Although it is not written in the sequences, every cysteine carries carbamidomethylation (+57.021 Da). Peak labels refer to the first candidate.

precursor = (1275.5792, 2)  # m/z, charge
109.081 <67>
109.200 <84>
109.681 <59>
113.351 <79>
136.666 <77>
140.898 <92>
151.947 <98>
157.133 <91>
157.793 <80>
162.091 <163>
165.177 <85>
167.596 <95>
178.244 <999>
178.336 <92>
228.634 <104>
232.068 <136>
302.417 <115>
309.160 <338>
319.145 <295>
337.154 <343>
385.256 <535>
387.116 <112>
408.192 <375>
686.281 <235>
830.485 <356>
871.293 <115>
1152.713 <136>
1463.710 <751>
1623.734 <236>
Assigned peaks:
y3+ +PIR 385.26
y7+ 830.49
y12+ 1463.71
y13+ +C 1623.73
b2+ +[Acetyl]-FF 337.15
b3+ +A 408.19
b5+ +YD 686.28
b2-H2O+ 319.15
a1+ 162.09
a2+ 309.16
Call: [Acetyl]-FFAYDLQCPNCFDFNALPIR, tentative

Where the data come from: Material from Prevotella intermedia ATCC 25611 = DSM 20706 was analysed. Experimental condition: strain: ATCC 25611. The digest was prepared with trypsin. Measurements were performed with Orbitrap Fusion Lumos as the instrument.